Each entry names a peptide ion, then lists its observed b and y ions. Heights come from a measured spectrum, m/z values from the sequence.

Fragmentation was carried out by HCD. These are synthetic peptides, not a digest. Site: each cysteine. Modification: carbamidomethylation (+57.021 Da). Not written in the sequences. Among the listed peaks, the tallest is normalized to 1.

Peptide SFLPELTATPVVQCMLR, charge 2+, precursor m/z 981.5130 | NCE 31
175.119 | 0.040 <y_1>
235.108 | 0.290 <b_2>
288.203 | 0.020 <y_2>
348.192 | 0.060 <b_3>
419.243 | 0.020 <y_3>
501.765 | 0.030 <y_8(2+)>
574.287 | 0.040 <b_5>
579.274 | 0.040 <y_4>
687.371 | 0.030 <b_6>
707.333 | 0.080 <y_5>
806.401 | 0.070 <y_6>
807.921 | 0.070 <y_14(2+)>
859.456 | 0.010 <b_8>
905.470 | 0.030 <y_7>
1002.522 | 1.000 <y_8>
1103.570 | 0.390 <y_9>
1174.607 | 0.340 <y_10>
1275.655 | 0.490 <y_11>
1388.739 | 0.170 <y_12>
1517.781 | 0.060 <y_13>
1614.834 | 0.270 <y_14>

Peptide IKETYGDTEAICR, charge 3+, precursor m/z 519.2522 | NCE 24
175.119 | 0.050 <y_1>
224.620 | 0.060 <y_3(2+)>
242.186 | 0.060 <b_2>
260.139 | 0.090 <y_4(2+)>
324.660 | 0.020 <y_5(2+)>
335.150 | 0.280 <y_2>
371.229 | 0.020 <b_3>
375.184 | 0.080 <y_6(2+)>
404.198 | 0.070 <b_7(2+)>
448.234 | 0.440 <y_3>
454.722 | 0.110 <b_8(2+)>
472.277 | 0.030 <b_4>
519.271 | 1.000 <y_4>
542.740 | 0.030 <y_9(2+)>
554.761 | 0.040 <b_10(2+)>
635.340 | 0.050 <b_5>
648.313 | 0.290 <y_5>
692.361 | 0.030 <b_6>
721.833 | 0.060 <y_12(2+)>
749.361 | 0.070 <y_6>
807.388 | 0.140 <b_7>
864.388 | 0.010 <y_7>
908.436 | 0.080 <b_8>
921.409 | 0.020 <y_8>
1037.479 | 0.060 <b_9>
1108.516 | 0.030 <b_10>

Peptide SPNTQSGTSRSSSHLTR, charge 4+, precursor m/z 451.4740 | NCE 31
175.119 | 0.100 <y_1>
185.092 | 0.150 <b_2>
263.658 | 0.070 <y_4(2+)>
276.167 | 0.280 <y_2>
299.135 | 0.050 <b_3>
307.174 | 0.020 <y_5(2+)>
389.251 | 0.250 <y_3>
394.206 | 0.020 <y_7(2+)>
396.874 | 0.050 <y_11(3+)>
400.183 | 0.030 <b_4>
425.885 | 0.120 <y_12(3+)>
468.571 | 0.030 <y_13(3+)>
472.257 | 0.010 <y_8(2+)>
502.254 | 0.100 <y_14(3+)>
515.773 | 0.070 <y_9(2+)>
526.310 | 0.040 <y_4>
540.268 | 0.070 <y_15(3+)>
566.297 | 0.090 <y_10(2+)>
572.619 | 0.050 <y_16(3+)>
594.808 | 0.330 <y_11(2+)>
615.273 | 0.080 <b_6>
638.324 | 1.000 <y_12(2+)>
702.353 | 0.390 <y_13(2+)>
752.877 | 0.070 <y_14(2+)>
787.406 | 0.030 <y_7>
809.898 | 0.030 <y_15(2+)>

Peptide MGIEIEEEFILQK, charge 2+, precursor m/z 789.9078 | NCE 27
147.113 | 0.130 <y_1>
189.069 | 0.240 <b_2>
275.171 | 0.170 <y_2>
302.153 | 0.340 <b_3>
388.255 | 0.380 <y_3>
431.196 | 0.600 <b_4>
501.340 | 0.150 <y_4>
544.280 | 0.160 <b_5>
574.814 | 0.030 <y_9(2+)>
648.408 | 0.180 <y_5>
673.323 | 0.080 <b_6>
695.877 | 0.030 <y_11(2+)>
777.451 | 0.190 <y_6>
802.365 | 0.040 <b_7>
906.493 | 0.440 <y_7>
931.408 | 0.060 <b_8>
1035.536 | 1.000 <y_8>
1078.476 | 0.110 <b_9>
1148.620 | 0.660 <y_9>
1191.560 | 0.080 <b_10>
1277.662 | 0.530 <y_10>
1304.644 | 0.030 <b_11>
1390.746 | 0.010 <y_11>
1432.703 | 0.010 <b_12>
1447.768 | 0.090 <y_12>

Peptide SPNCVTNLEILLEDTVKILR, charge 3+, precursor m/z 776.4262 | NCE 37
175.119 | 0.484 <y_1>
185.092 | 0.125 <b_2>
288.203 | 0.188 <y_2>
401.287 | 0.156 <y_3>
459.166 | 0.109 <b_4>
529.382 | 0.172 <y_4>
543.830 | 0.141 <y_9(2+)>
558.234 | 0.078 <b_5>
628.450 | 0.188 <y_5>
729.498 | 0.469 <y_6>
773.325 | 0.125 <b_7>
844.525 | 0.438 <y_7>
885.522 | 0.078 <y_15(2+)>
886.409 | 0.094 <b_8>
973.568 | 1.000 <y_8>
1015.451 | 0.109 <b_9>
1086.652 | 0.812 <y_9>
1199.736 | 0.516 <y_10>
1312.820 | 0.203 <y_11>
1441.862 | 0.188 <y_12>

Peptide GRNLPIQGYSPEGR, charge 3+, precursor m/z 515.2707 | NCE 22
229.622 | 0.130 <y_4(2+)>
232.140 | 0.040 <y_2>
269.658 | 0.710 <b_5(2+)>
273.138 | 0.120 <y_5(2+)>
326.200 | 0.220 <b_6(2+)>
354.669 | 0.050 <y_6(2+)>
361.183 | 0.020 <y_3>
383.180 | 0.020 <y_7(2+)>
390.230 | 0.480 <b_7(2+)>
418.741 | 0.210 <b_8(2+)>
441.257 | 0.200 <b_4>
447.209 | 0.240 <y_8(2+)>
458.236 | 0.530 <y_4>
500.272 | 0.180 <b_9(2+)>
538.310 | 0.020 <b_5>
543.788 | 0.170 <b_10(2+)>
545.268 | 0.500 <y_5>
552.278 | 0.080 <y_10(2+)>
651.394 | 0.520 <b_6>
708.331 | 0.190 <y_6>
765.353 | 1.000 <y_7>
779.452 | 0.150 <b_7>
836.474 | 0.150 <b_8>
893.411 | 0.240 <y_8>
999.537 | 0.040 <b_9>
1006.495 | 0.020 <y_9>
1086.569 | 0.020 <b_10>

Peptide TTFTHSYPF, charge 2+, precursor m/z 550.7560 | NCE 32
166.086 | 0.050 <y_1>
203.103 | 0.140 <b_2>
263.139 | 1.000 <y_2>
426.202 | 0.030 <y_3>
451.219 | 0.020 <b_4>
588.278 | 0.050 <b_5>
650.293 | 0.030 <y_5>
675.310 | 0.140 <b_6>
751.341 | 0.030 <y_6>
838.373 | 0.160 <b_7>
898.409 | 0.080 <y_7>
999.457 | 0.010 <y_8>

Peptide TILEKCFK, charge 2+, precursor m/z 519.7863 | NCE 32
147.113 | 0.040 <y_1>
215.139 | 0.320 <b_2>
294.181 | 0.030 <y_2>
328.223 | 0.030 <b_3>
356.178 | 0.010 <y_5(2+)>
412.720 | 0.260 <y_6(2+)>
454.212 | 0.240 <y_3>
469.262 | 0.090 <y_7(2+)>
582.307 | 0.230 <y_4>
711.349 | 0.310 <y_5>
745.391 | 0.020 <b_6>
824.433 | 1.000 <y_6>
937.518 | 0.020 <y_7>

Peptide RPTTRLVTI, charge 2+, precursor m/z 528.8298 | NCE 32
132.102 | 0.140 <y_1>
233.150 | 0.540 <y_2>
254.161 | 0.030 <b_2>
306.682 | 0.270 <b_5(2+)>
332.218 | 0.010 <y_3>
355.209 | 0.060 <b_3>
363.224 | 0.100 <b_6(2+)>
412.759 | 0.170 <b_7(2+)>
450.779 | 0.240 <y_8(2+)>
456.257 | 0.050 <b_4>
463.283 | 0.350 <b_8(2+)>
601.403 | 0.030 <y_5>
612.358 | 0.020 <b_5>
702.451 | 0.060 <y_6>
803.499 | 0.110 <y_7>
900.551 | 1.000 <y_8>